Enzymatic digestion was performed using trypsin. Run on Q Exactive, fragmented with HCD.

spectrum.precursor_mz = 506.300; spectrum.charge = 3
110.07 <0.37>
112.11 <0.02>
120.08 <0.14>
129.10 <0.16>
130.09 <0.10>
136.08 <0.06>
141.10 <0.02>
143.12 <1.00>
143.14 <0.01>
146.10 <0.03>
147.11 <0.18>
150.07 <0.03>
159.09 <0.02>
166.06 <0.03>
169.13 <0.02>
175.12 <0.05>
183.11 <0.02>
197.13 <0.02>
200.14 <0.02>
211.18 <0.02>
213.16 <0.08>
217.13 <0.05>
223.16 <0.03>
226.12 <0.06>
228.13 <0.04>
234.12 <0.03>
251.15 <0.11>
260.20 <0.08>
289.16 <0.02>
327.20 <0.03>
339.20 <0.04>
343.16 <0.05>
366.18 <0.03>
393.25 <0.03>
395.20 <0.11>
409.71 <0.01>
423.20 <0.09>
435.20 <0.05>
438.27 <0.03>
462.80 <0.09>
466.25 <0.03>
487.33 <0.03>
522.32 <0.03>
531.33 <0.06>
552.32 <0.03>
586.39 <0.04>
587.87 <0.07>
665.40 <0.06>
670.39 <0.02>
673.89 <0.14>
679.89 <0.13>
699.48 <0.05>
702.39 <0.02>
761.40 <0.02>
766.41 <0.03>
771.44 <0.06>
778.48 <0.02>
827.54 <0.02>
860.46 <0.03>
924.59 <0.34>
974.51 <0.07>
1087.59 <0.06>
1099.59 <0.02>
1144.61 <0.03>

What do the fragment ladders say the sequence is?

Converting the precursor at m/z 506.300 (3+) to neutral mass gives 1515.878 Da.

y series, C-terminal end first, starting from the mass of water plus a proton (19.018):
y1 147.11: +128.09 = K
y2 260.20: +113.09 = L/I
y4 487.33: +227.13 = a gap consistent with A + R, or L/I + N, or Q + V
y5 586.39: +99.06 = V
y6 699.48: +113.09 = L/I
y7 827.54: +128.06 = Q
y8 924.59: +97.05 = P
Spacing between the final y ion and MH+: 592.30 = a gap that this step does not resolve

Series: b; read from: N-terminus; start: a proton (1.007):
b2 228.13: +227.12 = a gap consistent with A + R, or L/I + N, or Q + V
b3 343.16: +115.03 = D
b 1144.61: +801.45 = a gap that this step does not resolve
Going from the last b ion to the whole peptide (MH+ minus water): 354.26 = a gap that this step does not resolve

Joining the ladders at b 343.16 and y 924.59: 250.14 = a gap consistent with H + L/I
Joining the ladders at b 1144.61 and y 487.33: 114.05 = N
Joining the ladders at b 1144.61 and y 260.20: 113.08 = L/I

Partial sequence: {227.12}D{250.14}PQLVNLLK. L is written for L/I.

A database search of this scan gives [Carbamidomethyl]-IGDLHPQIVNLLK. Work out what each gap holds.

227.12 Da is [Carbamidomethyl]-IG, whose residues add up to 227.127.
250.14 Da is LH, whose residues add up to 250.143.
Its calculated mass is 1515.877 Da, and the precursor gives 1515.878.

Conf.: probable
Ions assigned:
imm(H): 110.07
y1-H2O: 129.10
y1-NH3: 130.09
a1: 143.12
y1: 147.11
a2: 200.14
int IV: 213.16
int LH-CO: 223.16
int PQ: 226.12
b2: 228.13
int LH: 251.15
y2: 260.20
int IVN: 327.20
int PQI: 339.20
b3: 343.16
int DLH: 366.18
b7 2+: 409.71
int GDLH: 423.20
int PQIV: 438.27
y8 2+: 462.80
b8 2+: 466.25
y4: 487.33
y9 2+: 531.33
int PQIVN: 552.32
y5: 586.39
y10 2+: 587.87
int PQIVNL: 665.40
y12 2+: 673.89
y6: 699.48
y7: 827.54
y8: 924.59
b10: 1144.61